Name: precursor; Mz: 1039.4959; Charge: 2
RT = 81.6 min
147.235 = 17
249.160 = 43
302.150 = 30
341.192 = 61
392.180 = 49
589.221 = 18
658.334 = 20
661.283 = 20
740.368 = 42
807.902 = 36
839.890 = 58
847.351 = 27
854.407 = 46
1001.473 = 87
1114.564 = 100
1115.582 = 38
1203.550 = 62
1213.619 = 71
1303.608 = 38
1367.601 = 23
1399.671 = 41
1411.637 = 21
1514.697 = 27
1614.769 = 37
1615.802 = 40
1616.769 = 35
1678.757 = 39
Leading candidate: LYDATDGEVLFNGENVHGK, very strong
PTMs: none; Formula: C91H136N24O32; Precursor mass error: +1.0 ppm; Matched intensity: 58%; Protein: Oligopeptide ABC transporter ATP-binding protein (BATR1942_03370, A0ABN3Z9S8); Protein positions: 58-76; Organism: Bacillus atrophaeus; Precursor neutral mass: 2076.977 Da
Annotated peaks:
341.192 y3
740.368 y7
854.407 y8
1001.473 y9
1114.564 y10
1213.619 y11
1399.671 y13
1514.697 y14
1615.802 y15
392.180 b3
661.283 b6-H2O
847.351 b8-H2O
249.160 a2

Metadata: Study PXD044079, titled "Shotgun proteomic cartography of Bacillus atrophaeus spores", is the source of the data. The sample derives from Bacillus atrophaeus ATCC 9372. Sample details: strain: ATCC 9372; material: spores; extract: SDS-PAGE single band, trypsin digest. Enzyme used for proteolysis: trypsin. Data were collected on Q Exactive HF.